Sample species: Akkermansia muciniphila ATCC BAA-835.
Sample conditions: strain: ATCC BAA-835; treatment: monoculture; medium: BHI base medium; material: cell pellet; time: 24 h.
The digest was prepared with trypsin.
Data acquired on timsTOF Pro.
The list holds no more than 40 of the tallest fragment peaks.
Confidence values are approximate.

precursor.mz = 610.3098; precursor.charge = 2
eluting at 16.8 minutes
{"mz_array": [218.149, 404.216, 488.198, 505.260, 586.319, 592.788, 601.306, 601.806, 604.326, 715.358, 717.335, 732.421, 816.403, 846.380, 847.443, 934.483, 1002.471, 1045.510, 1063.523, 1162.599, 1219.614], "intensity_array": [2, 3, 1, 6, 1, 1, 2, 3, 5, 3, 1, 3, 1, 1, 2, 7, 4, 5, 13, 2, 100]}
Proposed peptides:
1. GVESDKVTADAK (high, 99%)
Modifications: none
Molecular formula: C50H86N14O21
Theoretical neutral mass: 1218.6092 Da
Mass error: -3.4 ppm
Bond coverage: 9 of 11
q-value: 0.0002
Residues whose order the peaks leave open: A9-D10, A11-K12
Assigned peaks:
218.149 → y2
404.216 → y4
505.260 → y5
604.326 → y6
732.421 → y7
847.443 → y8
934.483 → y9
1063.523 → y10
1162.599 → y11
488.198 → b5
715.358 → b7
816.403 → b8
1002.471 → b10
586.319 → y6-H2O
1045.510 → y10-H2O
601.306 → prec-H2O^2+
601.806 → prec-NH3^2+
1219.614 → prec